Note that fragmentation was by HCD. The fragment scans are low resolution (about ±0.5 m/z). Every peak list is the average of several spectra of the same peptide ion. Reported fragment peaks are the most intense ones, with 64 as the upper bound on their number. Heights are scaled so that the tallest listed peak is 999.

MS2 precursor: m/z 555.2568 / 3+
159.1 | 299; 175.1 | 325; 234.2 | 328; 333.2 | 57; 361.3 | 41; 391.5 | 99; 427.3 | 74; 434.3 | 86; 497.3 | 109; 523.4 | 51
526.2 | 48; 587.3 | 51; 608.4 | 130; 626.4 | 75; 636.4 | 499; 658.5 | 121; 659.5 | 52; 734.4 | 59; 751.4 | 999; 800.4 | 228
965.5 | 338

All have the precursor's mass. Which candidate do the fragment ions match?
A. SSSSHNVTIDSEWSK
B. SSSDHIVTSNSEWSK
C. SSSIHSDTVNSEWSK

A
How many b and y ions match? 7 for A, 3 for B and 3 for C.

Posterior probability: 99%
Marked peaks:
* 159.1 = imm. W
* 175.1 = b2+
* 234.2 = y2+
* 391.5 = b8-H2O++
* 497.3 = y13+++
* 526.2 = y14+++
* 636.4 = y5+
* 658.5 = y11++
* 734.4 = y6-NH3+
* 751.4 = y6+
* 800.4 = b8+
* 965.5 = y8+